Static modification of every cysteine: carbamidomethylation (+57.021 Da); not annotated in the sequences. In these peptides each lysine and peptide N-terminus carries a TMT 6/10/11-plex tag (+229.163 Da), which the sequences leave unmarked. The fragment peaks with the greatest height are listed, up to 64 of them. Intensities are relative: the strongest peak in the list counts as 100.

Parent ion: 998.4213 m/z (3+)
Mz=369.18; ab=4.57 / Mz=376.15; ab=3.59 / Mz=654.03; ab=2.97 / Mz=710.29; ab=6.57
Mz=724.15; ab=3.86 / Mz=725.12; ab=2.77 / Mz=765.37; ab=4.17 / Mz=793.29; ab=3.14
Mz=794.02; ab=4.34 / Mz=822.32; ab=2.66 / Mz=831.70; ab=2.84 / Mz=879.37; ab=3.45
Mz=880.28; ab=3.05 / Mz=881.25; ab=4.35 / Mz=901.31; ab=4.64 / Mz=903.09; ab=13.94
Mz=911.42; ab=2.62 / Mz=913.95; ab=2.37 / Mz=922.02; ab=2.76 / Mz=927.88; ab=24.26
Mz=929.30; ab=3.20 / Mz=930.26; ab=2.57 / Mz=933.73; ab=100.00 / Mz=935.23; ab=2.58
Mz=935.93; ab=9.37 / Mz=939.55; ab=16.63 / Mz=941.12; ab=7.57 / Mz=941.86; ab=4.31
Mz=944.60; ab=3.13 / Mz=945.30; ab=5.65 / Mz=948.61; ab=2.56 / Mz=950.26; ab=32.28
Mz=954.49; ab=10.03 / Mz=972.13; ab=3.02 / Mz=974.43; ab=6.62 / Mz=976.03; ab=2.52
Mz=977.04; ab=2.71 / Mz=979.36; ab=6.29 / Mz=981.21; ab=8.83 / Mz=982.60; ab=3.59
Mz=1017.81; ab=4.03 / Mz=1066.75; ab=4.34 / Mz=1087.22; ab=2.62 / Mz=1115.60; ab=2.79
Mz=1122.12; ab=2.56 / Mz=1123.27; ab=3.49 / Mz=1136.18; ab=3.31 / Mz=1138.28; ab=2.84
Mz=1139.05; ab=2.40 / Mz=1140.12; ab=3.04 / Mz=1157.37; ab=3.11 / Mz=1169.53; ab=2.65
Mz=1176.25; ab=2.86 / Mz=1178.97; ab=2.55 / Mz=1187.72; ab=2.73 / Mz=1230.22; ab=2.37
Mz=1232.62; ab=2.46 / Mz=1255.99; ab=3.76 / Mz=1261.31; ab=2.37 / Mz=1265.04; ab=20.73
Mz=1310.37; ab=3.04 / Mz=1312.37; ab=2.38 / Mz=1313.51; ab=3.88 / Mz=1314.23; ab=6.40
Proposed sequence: HNQDSQHCS[Phospho]LS[Phospho]GDEEDELFK
Estimated confidence: tentative
Not ruled out: HNQDS[Phospho]QHCSLS[Phospho]GDEEDELFK - doubtful; HNQDS[Phospho]QHCS[Phospho]LSGDEEDELFK - doubtful
Taxon: Mus musculus
Observed mass: 2992.242 Da
Assignments for the leading candidate: 950.26 is y13-H2O++, 1265.04 is y19-H3PO4++, 939.55 is b6, 765.37 is y4, 724.15 is b4, 376.15 is y1

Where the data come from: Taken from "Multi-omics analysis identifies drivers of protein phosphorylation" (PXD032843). Organism: Mus musculus. Sample details: strain: Collaborative Cross strains (mixed in multiplex); material: liver; treatment: fasted 6 hours; extract: Fe-NTA phosphopeptide enrichment; multiplexed samples: male and female mice of 58 Collaborative Cross strains plus pooled reference. Proteolysis was carried out with trypsin. How were the ions fragmented? By CID. Expect fragment mass errors of up to 0.5 m/z.